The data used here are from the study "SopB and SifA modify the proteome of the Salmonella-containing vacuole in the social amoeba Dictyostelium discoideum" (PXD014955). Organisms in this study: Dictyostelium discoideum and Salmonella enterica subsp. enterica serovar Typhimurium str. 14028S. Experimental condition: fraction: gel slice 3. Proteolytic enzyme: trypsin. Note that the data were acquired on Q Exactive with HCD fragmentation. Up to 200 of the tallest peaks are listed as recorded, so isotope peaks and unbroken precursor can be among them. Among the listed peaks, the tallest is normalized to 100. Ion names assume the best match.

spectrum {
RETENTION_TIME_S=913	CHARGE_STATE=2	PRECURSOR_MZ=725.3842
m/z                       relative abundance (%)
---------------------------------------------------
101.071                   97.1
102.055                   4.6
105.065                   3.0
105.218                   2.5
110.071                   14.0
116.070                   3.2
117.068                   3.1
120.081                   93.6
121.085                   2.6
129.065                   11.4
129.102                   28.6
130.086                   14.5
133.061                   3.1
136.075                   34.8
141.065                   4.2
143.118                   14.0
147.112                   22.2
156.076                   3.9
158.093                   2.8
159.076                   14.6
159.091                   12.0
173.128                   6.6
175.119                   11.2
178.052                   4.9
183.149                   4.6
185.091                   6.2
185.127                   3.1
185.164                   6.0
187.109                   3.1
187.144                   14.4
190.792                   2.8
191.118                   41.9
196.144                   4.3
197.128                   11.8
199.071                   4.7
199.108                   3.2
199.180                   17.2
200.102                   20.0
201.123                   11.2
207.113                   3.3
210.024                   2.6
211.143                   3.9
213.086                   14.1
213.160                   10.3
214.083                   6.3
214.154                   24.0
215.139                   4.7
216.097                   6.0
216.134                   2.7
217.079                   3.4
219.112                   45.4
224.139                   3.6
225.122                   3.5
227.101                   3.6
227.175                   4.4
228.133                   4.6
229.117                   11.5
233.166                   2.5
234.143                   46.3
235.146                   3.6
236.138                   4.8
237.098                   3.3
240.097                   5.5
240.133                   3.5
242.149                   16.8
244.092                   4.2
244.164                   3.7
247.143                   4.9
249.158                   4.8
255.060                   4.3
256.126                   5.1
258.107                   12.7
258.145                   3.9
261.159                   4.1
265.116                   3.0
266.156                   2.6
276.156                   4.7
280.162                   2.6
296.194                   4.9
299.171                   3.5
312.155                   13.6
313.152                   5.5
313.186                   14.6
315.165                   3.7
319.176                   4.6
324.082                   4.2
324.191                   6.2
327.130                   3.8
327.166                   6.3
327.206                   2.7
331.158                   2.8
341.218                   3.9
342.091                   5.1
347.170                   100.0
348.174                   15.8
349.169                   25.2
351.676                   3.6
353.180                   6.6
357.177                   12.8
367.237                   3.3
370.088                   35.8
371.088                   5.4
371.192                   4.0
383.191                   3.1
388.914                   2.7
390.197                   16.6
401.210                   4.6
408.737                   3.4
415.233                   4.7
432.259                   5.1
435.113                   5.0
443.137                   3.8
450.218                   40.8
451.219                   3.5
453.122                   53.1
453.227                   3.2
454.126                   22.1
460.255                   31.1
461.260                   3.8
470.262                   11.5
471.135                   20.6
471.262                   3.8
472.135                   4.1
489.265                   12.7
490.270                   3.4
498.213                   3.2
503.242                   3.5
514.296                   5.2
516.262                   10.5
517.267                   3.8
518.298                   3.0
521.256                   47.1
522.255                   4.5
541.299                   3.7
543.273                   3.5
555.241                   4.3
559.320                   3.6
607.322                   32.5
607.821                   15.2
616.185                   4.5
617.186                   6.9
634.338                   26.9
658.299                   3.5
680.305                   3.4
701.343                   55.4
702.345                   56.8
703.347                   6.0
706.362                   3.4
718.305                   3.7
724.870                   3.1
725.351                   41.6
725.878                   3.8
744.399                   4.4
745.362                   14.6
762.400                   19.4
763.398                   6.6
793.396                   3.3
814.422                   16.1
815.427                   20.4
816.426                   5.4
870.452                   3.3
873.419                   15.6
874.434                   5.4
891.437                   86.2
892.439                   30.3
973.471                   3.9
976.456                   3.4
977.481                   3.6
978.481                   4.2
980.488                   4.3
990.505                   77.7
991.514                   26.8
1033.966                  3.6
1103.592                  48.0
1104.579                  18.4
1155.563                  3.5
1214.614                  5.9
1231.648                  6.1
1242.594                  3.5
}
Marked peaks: 147.112 y1 +K, 234.143 y2 +S, 349.169 y3 +D, 450.218 y4 +T, 521.256 y5 +A, 634.338 y6 +L, 762.400 y7 +Q, 891.437 y8 +E, 990.505 y9 +V, 1103.592 y10 +L, 1231.648 y11 +Q, 219.112 b2 +FA, 347.170 b3 +Q, 460.255 b4 +L, 559.320 b5 +V, 129.102 y1-H2O, 130.086 y1-NH3, 216.134 y2-H2O, 331.158 y3-H2O, 503.242 y5-H2O, 973.471 y9-NH3, 1214.614 y11-NH3, 607.322 y11-H2O²⁺, 191.118 a2, 319.176 a3, 432.259 a4, 185.127 internal LA, 185.164 internal LV-CO, 199.071 internal TD-H2O, 200.102 internal AQ, 201.123 internal VE-CO, 213.160 internal LV, 214.154 internal QL-CO, 217.079 internal TD, 229.117 internal VE, 240.097 internal EQ-H2O, 242.149 internal QL, 258.107 internal EQ, 313.186 internal AQL, 341.218 internal QLV, 353.180 internal EQL-H2O, 357.177 internal VEQ, 371.192 internal EQL, 470.262 internal QLVE, 101.071 immonium Q, 102.055 immonium E, 120.081 immonium F, 121.085 immonium F+i, 235.146 y2+i, 348.174 b3+i, 451.219 y4+i, 461.260 b4+i, 471.262 internal QLVE+i, 522.255 y5+i, 607.821 y11-H2O²⁺+i, 763.398 y7+i, 892.439 y8+i, 991.514 y9+i
ID: FAQLVEQLATDSK (confidence 99%)
Theoretical neutral mass: 1448.7511 Da
Backbone bonds with an ion: 11 of 12
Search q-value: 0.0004
Source protein: Formin-A (forA, Q54WH2)
Protein positions: 151-163
Precursor neutral mass: 1448.754 Da